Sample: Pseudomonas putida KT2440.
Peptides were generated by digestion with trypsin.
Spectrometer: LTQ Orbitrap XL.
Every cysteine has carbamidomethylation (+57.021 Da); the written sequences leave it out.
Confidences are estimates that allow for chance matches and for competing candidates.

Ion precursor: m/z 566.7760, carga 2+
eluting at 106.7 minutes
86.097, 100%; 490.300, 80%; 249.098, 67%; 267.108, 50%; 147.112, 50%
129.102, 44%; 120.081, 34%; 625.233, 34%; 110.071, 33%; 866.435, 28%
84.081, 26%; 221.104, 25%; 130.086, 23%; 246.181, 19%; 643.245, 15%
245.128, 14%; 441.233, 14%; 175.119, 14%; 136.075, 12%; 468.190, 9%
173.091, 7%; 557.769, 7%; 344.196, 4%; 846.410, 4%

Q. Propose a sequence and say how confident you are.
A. EHFNDPFVK [99%]

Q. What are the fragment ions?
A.
ion	m/z
y1	147.112
y2	246.181
y4	490.300
y7	866.435
b2	267.108
b5	643.245
y1-H2O	129.102
y1-NH3	130.086
b2-H2O	249.098
b5-H2O	625.233
precursor-H2O(2+)	557.769
internal-PF	245.128
internal-PFV	344.196
imm(K-NH3)	84.081
imm(H)	110.071
imm(F)	120.081

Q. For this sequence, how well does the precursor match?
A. Compared with the calculated m/z (566.7747), the error amounts to +2.2 ppm.

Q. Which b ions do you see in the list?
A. b2 and b5.

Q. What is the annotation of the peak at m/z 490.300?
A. m/z 490.300 is y4: the last 4 residues (PFVK), charge 1+.

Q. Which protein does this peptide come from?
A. Ribosomal RNA large subunit methyltransferase E (rlmE, Q88DV0), residues 14 to 22.